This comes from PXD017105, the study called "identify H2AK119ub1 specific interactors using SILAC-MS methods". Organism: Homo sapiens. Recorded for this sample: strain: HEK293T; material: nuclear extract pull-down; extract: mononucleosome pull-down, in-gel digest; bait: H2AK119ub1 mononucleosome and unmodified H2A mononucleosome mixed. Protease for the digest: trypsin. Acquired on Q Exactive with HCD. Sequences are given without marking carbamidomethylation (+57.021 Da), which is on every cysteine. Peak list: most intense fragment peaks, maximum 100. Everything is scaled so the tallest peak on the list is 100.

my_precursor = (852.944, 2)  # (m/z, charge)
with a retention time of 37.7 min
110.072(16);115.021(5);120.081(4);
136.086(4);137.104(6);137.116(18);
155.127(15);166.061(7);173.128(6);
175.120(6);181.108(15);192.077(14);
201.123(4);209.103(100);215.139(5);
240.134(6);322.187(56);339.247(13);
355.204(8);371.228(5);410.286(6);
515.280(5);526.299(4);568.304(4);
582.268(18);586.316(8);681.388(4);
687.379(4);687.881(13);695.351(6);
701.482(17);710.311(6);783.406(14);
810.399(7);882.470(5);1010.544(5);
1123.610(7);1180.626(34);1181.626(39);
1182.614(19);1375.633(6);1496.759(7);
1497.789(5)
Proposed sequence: AHLMEIQVNGGTVAEK(+8) (confident, 99%)
Mods: a heavy SILAC label on K16
Explained intensity: 54%
Bond coverage: 8 of 15
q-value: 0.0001
Species: Homo sapiens
Neutral mass: 1703.873 Da
Stretches of unproven order: A1-H2, M4-E5, N9-V13, A14-E15
Peak assignments:
110.072 imm. H
137.116 y1-H2O
155.127 y1
173.128 internal-TV-CO
181.108 a2
201.123 internal-TV
209.103 b2
322.187 b3
355.204 y3
582.268 b5
695.351 b6
783.406 y8
882.470 y9
1010.544 y10
1123.610 y11
1496.759 y14